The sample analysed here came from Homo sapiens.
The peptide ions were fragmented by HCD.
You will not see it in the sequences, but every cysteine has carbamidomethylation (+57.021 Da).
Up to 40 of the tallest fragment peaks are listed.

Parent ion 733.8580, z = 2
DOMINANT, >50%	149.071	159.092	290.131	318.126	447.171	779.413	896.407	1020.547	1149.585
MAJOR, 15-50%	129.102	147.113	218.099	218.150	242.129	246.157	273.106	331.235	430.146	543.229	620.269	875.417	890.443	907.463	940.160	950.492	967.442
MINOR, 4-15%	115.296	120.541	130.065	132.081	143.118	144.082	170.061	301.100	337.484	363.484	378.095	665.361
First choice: WMELQNNGYIAK
Estimated confidence: 99%
Elemental formula: C66H99N17O19S; Calculated mass: 1465.7024 Da; Precursor mass error: -0.6 ppm; Bond coverage: 8 of 11; Taxon: Homo sapiens
Matched peaks: 147.113: y1, 218.150: y2, 331.235: y3, 665.361: y6, 779.413: y7, 907.463: y8, 1020.547: y9, 1149.585: y10, 318.126: b2, 447.171: b3, 129.102: y1-H2O, 890.443: y8-NH3, 290.131: a2, 159.092: imm(W)